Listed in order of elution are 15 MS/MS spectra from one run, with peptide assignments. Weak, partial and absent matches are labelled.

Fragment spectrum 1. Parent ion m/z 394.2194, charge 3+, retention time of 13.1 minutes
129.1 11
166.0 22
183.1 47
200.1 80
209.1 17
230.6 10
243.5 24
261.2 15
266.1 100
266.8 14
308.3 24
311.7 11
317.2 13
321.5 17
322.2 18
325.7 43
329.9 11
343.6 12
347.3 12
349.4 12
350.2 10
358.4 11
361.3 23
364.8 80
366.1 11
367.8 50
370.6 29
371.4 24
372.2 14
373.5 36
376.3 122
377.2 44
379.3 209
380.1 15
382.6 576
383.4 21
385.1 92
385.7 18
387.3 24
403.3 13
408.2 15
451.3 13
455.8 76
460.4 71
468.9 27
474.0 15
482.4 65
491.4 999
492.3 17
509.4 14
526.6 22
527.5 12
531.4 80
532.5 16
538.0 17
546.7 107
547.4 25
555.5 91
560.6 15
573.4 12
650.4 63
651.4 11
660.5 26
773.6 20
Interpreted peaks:
183.1,b2-NH3
200.1,b2
266.1,y5 2+
325.7,b6 2+
361.3,b7 2+
387.3,y7 2+
455.8,y8 2+
460.4,y4
491.4,y9 2+
531.4,y5
532.5,y5 M+1
546.7,y10-H2O 2+ or y10-NH3 2+
555.5,y10 2+
650.4,b6
651.4,b6 M+1
660.5,y6
Assignment: AQAHIEAGAK(+57.02)K
Certainty: 70%
Next best: none in contention

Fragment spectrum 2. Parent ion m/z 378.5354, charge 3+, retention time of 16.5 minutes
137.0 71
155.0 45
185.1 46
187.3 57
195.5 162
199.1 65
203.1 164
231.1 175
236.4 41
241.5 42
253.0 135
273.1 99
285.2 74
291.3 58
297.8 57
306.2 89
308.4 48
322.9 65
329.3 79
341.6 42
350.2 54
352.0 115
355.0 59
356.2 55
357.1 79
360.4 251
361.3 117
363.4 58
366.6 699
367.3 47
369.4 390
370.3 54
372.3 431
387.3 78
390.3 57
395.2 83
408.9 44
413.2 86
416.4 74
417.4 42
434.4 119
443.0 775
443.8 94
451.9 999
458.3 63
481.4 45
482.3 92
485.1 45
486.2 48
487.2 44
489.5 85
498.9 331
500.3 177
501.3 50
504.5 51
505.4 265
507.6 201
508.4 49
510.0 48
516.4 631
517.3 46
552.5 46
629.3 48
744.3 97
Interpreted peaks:
155.0,y1
253.0,y4 2+
285.2,b2
291.3,y2
306.2,b5-H2O 2+
372.3,y3-H2O
390.3,y3
395.2,b3-H2O
413.2,b3
498.9,y8 2+
500.3,b4
501.3,b4 M+1
505.4,y4
629.3,b5
744.3,b6
Assignment: HFQSEDVK(+8.01)K(+8.01)
Certainty: 99%
Next best: none in contention
Residues the ladder does not order: none

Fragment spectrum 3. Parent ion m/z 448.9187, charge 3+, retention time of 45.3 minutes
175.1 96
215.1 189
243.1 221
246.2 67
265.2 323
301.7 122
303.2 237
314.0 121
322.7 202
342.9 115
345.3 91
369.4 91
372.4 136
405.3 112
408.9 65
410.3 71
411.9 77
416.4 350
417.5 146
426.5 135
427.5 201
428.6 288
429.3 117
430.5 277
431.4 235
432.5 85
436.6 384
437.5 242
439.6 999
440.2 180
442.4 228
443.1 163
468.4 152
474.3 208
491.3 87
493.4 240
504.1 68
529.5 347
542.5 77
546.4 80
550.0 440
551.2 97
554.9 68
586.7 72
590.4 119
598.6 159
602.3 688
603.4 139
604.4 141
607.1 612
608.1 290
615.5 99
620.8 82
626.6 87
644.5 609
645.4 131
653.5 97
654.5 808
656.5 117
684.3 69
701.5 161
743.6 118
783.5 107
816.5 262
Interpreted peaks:
175.1,y1
265.2,y4 2+
301.7,b4 2+
303.2,y2
322.7,y5 2+
345.3,b2
372.4,y6 2+
408.9,b6 2+
416.4,y3
436.6,y7 2+
443.1,precursor-H2O 3+
474.3,b3
529.5,y4
602.3,b4
603.4,b4 M+1
644.5,y5
645.4,y5 M+1
743.6,y6
816.5,b6
Assignment: (+57.02)-RMEQVDLIKR
Certainty: 70%
Next best: none in contention

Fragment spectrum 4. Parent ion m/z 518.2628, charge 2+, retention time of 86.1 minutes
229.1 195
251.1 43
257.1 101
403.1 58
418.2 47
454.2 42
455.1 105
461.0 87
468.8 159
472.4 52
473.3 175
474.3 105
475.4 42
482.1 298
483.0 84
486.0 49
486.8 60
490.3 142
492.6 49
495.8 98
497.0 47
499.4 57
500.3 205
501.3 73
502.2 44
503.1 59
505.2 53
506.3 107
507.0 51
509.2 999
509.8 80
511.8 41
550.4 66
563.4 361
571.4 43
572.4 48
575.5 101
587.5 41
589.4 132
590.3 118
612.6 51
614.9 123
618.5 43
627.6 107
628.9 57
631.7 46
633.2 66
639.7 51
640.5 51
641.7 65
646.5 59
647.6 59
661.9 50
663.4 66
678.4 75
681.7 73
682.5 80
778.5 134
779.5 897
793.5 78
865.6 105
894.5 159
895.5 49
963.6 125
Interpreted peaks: no ion series assigned
Assignment: unidentified

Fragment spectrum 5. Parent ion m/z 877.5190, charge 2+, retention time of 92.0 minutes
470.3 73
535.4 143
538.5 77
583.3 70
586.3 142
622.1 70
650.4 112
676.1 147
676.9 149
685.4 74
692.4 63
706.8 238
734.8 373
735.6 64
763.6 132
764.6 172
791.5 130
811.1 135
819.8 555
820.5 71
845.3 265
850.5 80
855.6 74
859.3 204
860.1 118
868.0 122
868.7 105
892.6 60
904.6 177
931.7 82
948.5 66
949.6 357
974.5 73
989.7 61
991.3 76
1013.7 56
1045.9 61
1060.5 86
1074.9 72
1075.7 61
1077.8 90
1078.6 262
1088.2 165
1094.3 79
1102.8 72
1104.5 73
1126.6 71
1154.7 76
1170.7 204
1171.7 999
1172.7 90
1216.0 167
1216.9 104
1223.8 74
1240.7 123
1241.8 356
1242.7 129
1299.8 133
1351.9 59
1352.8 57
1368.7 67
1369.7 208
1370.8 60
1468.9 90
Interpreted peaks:
583.3,b6
586.3,y10 2+
622.1,y11 2+
650.4,y12 2+
692.4,y5
764.6,y14 2+
791.5,y6
850.5,b9
868.7,precursor-H2O 2+
904.6,y7
1154.7,y10-NH3
1171.7,y10
1242.7,y11
1299.8,y12
Assignment: LLDLGAPGIIVQNEK(+8.01)R(+10.01)
Certainty: 99%
Next best: none in contention
Residues the ladder does not order: D3-L4, P7-I9, Q12-R16

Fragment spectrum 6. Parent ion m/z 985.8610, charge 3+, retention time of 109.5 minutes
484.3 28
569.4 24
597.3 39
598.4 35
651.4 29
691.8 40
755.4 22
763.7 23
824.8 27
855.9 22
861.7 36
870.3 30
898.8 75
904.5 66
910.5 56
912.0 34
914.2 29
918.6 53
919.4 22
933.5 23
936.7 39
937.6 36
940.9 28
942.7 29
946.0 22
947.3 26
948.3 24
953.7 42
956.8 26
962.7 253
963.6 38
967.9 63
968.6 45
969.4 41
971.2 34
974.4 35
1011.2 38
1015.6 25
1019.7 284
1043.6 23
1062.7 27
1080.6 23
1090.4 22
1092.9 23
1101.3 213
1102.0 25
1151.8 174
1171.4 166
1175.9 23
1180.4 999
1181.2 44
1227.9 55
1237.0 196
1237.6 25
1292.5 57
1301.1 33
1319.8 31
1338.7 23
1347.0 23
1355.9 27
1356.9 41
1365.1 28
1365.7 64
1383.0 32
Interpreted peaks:
484.3,b4
597.3,b5
755.4,b7
914.2,y17 2+
918.6,b8
919.4,b8 M+1
962.7,y18 2+
1019.7,y19 2+
1043.6,y9
1101.3,y20 2+
1151.8,y21 2+
1171.4,y22-H2O 2+
1180.4,y22 2+
1237.0,y23 2+
Assignment: IIEQIGTYNPTSANAPEIK(+57.02)VDEALALK
Certainty: 15%
Next best: IIEQIGTYNPTSANAPEIKVDE(+57.02)ALALK [10%]; IIEQIGTYNPTSANAPEIKVD(+57.02)EALALK [5%]
Too few site-determining ions to place the modification firmly.

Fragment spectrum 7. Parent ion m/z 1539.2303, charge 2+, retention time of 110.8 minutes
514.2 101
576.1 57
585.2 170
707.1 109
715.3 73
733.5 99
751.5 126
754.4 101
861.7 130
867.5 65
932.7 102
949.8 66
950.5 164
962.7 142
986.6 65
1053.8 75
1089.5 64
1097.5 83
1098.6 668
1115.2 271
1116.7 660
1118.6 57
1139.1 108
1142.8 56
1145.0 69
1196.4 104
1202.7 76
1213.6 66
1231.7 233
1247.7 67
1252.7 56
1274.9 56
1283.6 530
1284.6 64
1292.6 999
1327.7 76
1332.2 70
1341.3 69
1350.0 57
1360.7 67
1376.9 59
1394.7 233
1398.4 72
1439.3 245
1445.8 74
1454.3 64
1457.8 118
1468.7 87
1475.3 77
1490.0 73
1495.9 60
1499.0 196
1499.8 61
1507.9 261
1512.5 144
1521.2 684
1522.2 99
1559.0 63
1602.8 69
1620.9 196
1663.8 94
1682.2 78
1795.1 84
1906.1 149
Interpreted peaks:
514.2,y4
585.2,y5
733.5,y6-H2O
751.5,y6
962.7,y8-NH3 or y16-H2O 2+
1098.6,y9-H2O
1116.7,y9
1118.6,b10-H2O
1213.6,y10-H2O
1231.7,y10
1247.7,b11-H2O
1283.6,y22-H2O 2+
1292.6,y22 2+
1341.3,y23-H2O 2+
1398.4,y24-H2O 2+
1457.8,y12
1507.9,b13
1602.8,b14-H2O
1620.9,b14
1795.1,y15-H2O
Assignment: YTNDLGTEIEEIEIPEDHLDR(+10.01)AEEAR(+10.01)
Certainty: 90%
Next best: none in contention
Residues the ladder does not order: Y1-D4, L5-E13, P15-E16, H18-D20, E23-R26

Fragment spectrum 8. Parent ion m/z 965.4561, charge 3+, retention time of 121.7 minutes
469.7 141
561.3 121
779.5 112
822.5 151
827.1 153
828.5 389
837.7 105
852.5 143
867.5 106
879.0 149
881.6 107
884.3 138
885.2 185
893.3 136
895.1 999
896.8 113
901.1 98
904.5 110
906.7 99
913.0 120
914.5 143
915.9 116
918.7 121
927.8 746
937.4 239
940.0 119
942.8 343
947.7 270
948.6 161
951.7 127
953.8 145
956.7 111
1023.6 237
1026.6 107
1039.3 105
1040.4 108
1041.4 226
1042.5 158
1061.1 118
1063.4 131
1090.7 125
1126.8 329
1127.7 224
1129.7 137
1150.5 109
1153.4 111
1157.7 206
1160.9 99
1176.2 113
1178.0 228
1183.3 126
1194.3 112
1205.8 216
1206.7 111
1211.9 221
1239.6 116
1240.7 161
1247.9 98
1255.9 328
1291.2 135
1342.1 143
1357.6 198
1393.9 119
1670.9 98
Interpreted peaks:
828.5,y14 2+
879.0,y15 2+
885.2,b9
927.8,y16 2+
1041.4,b11
1042.5,b11 M+1
1063.4,y19 2+
1126.8,y20 2+
1178.0,b23 2+
1239.6,b13
1255.9,y23 2+
1291.2,y24 2+
Assignment: DVVATGVQN(+0.98)GVPTPGFSSSINYYDSYR
Certainty: 80%
Next best: none in contention

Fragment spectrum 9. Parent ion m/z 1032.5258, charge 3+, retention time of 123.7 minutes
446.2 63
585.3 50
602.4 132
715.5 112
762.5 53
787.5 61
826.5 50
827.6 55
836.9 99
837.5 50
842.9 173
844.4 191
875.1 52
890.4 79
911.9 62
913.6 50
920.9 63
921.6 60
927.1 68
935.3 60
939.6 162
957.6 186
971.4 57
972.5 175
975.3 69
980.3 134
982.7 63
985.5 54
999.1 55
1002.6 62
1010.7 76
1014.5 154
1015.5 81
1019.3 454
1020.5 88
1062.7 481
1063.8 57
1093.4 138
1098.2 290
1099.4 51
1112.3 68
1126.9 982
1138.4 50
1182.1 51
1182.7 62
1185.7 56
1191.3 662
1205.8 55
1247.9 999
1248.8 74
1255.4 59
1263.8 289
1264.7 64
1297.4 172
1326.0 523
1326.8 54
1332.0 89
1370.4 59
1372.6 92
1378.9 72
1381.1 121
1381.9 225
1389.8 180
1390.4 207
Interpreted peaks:
446.2,b3
585.3,b5-NH3
602.4,b5
715.5,b6
844.4,b7
972.5,b9
985.5,y8-NH3
1002.6,y8
1019.3,y18 2+
1062.7,y19 2+
1098.2,y20 2+
1112.3,b21 2+
1126.9,y21 2+
1191.3,y22 2+
1247.9,y23 2+
1297.4,y24 2+
1326.0,y25 2+
1389.8,y26 2+
Assignment: (+57.02)-FIQGVIEGASPASNVTSHQLEELELNQK
Certainty: 65%
Next best: none in contention

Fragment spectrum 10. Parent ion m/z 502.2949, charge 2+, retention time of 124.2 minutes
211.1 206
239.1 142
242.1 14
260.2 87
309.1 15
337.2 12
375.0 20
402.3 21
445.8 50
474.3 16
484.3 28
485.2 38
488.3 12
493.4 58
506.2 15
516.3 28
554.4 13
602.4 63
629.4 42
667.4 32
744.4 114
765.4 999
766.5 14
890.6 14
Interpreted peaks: no ion series assigned
Assignment: unknown

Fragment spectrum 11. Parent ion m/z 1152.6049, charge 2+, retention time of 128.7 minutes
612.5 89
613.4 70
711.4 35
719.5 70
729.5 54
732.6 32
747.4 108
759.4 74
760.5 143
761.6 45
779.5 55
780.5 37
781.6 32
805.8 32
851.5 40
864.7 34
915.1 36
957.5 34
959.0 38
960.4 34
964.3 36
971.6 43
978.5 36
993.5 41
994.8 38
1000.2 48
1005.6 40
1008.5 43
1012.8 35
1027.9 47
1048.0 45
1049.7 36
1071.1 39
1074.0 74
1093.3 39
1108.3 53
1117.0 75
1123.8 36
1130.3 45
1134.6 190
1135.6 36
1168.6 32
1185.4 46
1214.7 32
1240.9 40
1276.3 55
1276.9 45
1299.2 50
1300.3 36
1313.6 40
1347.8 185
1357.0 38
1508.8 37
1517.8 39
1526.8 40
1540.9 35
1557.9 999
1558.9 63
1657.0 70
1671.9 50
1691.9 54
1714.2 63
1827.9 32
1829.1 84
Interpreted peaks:
719.5,a8
729.5,b8-H2O
732.6,y6
747.4,b8
779.5,y14 2+
915.1,y17 2+
957.5,b10
971.6,y18 2+
1000.2,y19 2+
1049.7,y9
1276.9,y11
1347.8,y12
1540.9,y14-NH3
1557.9,y14
1558.9,y14 M+1
1829.1,y17
Assignment: SFAGIN(+0.98)GVPIALNTTDTEEIIK
Certainty: 95%
Next best: none in contention
Residues the ladder does not order: S1-A3, N6-V8, P9-I10, L12-N13, T14-D16, T17-K22

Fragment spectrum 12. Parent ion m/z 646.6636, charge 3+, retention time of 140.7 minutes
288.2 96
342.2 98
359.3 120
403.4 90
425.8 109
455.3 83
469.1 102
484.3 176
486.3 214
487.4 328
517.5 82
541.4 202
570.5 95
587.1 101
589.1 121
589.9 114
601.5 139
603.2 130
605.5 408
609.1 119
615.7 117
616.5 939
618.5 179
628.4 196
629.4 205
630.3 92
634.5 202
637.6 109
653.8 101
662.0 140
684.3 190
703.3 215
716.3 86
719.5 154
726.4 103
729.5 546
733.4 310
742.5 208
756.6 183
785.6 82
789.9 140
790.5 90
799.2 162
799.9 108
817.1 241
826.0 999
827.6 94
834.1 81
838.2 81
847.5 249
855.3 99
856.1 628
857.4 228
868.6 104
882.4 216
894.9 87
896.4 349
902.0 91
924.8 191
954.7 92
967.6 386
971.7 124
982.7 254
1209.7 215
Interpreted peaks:
288.2,y2
342.2,b3
359.3,y3
455.3,b4
484.3,b8 2+
486.3,y8 2+
487.4,y4
541.4,b9 2+
605.5,b10 2+
616.5,y5
618.5,b5
662.0,b11 2+
726.4,b12 2+
729.5,y6
733.4,b6
742.5,y12 2+
799.2,y13 2+
826.0,b14 2+
856.1,y14 2+
857.4,y7
896.4,b7
967.6,b8
971.7,y8
1209.7,b10
Assignment: (+57.02)-AVNLYDYANQLEQALR
Certainty: 65%
Next best: none in contention

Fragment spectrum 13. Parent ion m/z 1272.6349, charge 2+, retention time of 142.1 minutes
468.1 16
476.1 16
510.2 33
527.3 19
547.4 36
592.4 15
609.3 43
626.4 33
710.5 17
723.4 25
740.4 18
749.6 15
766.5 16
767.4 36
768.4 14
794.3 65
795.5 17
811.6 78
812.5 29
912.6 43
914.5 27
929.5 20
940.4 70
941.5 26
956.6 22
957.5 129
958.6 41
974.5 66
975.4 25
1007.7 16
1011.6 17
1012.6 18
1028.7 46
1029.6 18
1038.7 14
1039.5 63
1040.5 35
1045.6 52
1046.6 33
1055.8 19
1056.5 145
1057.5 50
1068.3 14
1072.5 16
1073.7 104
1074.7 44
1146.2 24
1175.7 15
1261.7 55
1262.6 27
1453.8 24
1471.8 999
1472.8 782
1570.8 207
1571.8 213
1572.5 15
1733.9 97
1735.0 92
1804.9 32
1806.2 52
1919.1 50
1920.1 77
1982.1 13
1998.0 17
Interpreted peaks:
510.2,b5-NH3
527.3,b5
547.4,y5
609.3,b6-NH3
626.4,b6
710.5,y6
723.4,b7-NH3
767.4,y7
768.4,y7 M+1
794.3,b8-NH3
795.5,b8-NH3 M+1
811.6,b8
812.5,b8 M+1
914.5,y8
956.6,b9-H2O
957.5,b9-NH3
958.6,b9-NH3 M+1
974.5,b9
975.4,b9 M+1
1028.7,y9-NH3
1029.6,y9-NH3 M+1
1056.5,b10-NH3
1057.5,b10-NH3 M+1
1073.7,b10
1074.7,b10 M+1
1261.7,y11
1262.6,y11 M+1
1453.8,y13-H2O
1471.8,y13
1472.8,y13 M+1
1570.8,y14
1571.8,y14 M+1
1733.9,y15
1735.0,y15 M+1
1804.9,y16
1919.1,y17
1998.0,b18
Assignment: (+57.02)-GNAQVVNAYVPLSEMFGYATSLR
Certainty: 35%
Next best: none in contention

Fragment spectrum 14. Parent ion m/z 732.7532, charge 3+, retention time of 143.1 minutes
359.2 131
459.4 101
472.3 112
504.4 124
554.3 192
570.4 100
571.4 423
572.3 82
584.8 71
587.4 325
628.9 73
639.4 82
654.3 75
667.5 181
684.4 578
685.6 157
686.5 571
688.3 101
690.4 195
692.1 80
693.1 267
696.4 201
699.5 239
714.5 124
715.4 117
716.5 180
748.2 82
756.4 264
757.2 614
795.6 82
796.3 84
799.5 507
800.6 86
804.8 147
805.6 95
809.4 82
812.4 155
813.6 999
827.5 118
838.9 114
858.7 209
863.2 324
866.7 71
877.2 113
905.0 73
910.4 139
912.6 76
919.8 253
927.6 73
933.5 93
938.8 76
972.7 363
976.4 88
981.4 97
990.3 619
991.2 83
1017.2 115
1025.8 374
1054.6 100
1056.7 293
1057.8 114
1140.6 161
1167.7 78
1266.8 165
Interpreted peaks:
359.2,b3
459.4,y4
472.3,b4
554.3,b5-NH3
587.4,y5
684.4,b6
685.6,b6 M+1
686.5,y6
690.4,b15-H2O 2+
693.1,y14 2+
699.5,b15 2+
757.2,y16 2+
799.5,y7
800.6,y7 M+1
812.4,b8
813.6,y17 2+
863.2,y18 2+
912.6,y8
919.8,y19 2+
927.6,b9
933.5,b19 2+
976.4,y20 2+
990.3,b20 2+
1025.8,b21 2+
1056.7,y10
1057.8,y10 M+1
1140.6,b12
Assignment: MNILVIGAN(+0.98)GGVGSLLVQQLAK
Certainty: 98%
Next best: none in contention
Residues the ladder does not order: M1-N2, G7-A8, G10-V12, G13-S14

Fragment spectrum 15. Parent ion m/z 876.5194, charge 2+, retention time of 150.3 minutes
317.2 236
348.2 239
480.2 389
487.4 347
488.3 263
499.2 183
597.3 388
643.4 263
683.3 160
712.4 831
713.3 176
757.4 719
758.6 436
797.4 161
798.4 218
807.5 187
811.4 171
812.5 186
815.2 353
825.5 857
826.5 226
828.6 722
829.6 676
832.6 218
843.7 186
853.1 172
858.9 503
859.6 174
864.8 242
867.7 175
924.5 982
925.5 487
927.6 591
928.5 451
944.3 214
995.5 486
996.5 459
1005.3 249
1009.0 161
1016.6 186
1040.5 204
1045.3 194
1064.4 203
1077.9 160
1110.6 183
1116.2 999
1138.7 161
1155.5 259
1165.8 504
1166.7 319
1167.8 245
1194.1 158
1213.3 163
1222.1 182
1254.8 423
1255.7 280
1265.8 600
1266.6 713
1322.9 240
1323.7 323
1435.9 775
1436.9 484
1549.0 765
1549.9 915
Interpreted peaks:
317.2,y3
480.2,b5-H2O
487.4,y5
597.3,b6
643.4,y7
712.4,b7
713.3,b7 M+1
757.4,y8
758.6,y8 M+1
797.4,a8
807.5,b8-H2O
825.5,b8
826.5,b8 M+1
828.6,y9
867.7,precursor-H2O 2+
924.5,b9
925.5,b9 M+1
927.6,y10
928.5,y10 M+1
1138.7,y12-NH3 or a12
1254.8,y13
1255.7,y13 M+1
1265.8,b13
1322.9,b14
1435.9,b15
1436.9,b15 M+1
1549.0,b16
1549.9,b16 M+1
Assignment: (+26.02)-LGTSIVDIVANGVGLLGK
Certainty: 90%
Next best: none in contention
Residues the ladder does not order: L1-I5, G12-V13, G17-K18

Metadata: The sample derives from Staphylococcus aureus subsp. aureus str. Newman. The study examines how a T-box riboswitch and RNase III/RNase J-mediated RNA decay control the methionine biosynthesis operon metICFE-mdh in Staphylococcus aureus. For proteomics, bacteria grown in chemically defined medium without methionine were given methionine and sampled over time, both for label-free protein quantification and for protein half-life determination by a SILAC-style heavy/light arginine and lysine medium switch. Protease: trypsin. Frag. method: CID. Fragment masses are of low resolution, good to about 0.5 m/z.